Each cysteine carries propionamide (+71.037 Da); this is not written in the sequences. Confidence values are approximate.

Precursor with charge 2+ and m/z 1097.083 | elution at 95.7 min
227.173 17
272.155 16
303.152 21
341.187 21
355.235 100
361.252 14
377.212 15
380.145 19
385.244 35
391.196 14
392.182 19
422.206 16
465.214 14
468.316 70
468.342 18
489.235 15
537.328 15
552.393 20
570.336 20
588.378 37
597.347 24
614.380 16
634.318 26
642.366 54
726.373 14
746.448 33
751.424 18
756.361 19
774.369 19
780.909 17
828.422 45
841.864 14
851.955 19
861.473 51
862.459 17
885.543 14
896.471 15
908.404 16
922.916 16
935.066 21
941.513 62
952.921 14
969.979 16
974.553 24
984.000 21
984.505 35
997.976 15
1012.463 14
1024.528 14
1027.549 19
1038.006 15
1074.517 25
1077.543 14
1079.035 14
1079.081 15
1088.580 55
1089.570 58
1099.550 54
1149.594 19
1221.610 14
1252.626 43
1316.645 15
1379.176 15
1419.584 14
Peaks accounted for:
| m/z | ion |
|---|---|
| 227.173 | b2 |
| 355.235 | b3 |
| 392.182 | LYD internal |
| 468.316 | b4 |
| 588.378 | y5 |
| 642.366 | b5 |
| 746.448 | y7 |
| 828.422 | b7 |
| 861.473 | y8 |
| 941.513 | b8 |
| 974.553 | y9 |
| 984.000 | y17^2+ |
| 984.505 | y17^2+ isotope |
| 1088.580 | prec-NH3^2+ |
| 1089.570 | y10 |
| 1252.626 | y11 |
Rank 1: ILQLCGELYDLDASSLQLK, probability 99%
PTMs: only the fixed ones; Molecular formula: C97H161N23O32S; Bonds covered: 11 of 18; Protein's organism: Homo sapiens; Residues whose order the peaks leave open: G6-E7, A13-S14, S15-K19

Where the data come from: Origin (species): Homo sapiens. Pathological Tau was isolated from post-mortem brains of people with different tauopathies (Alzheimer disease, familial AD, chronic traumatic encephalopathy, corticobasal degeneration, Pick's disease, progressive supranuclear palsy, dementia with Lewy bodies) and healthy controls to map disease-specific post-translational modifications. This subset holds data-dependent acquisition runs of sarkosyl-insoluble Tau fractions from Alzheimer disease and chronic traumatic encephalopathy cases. Sample details: material: cerebral cortex; clinical group: chronic traumatic encephalopathy; extract: sarkosyl-insoluble fraction. Protein digestion was performed with trypsin. The data come from timsTOF Pro.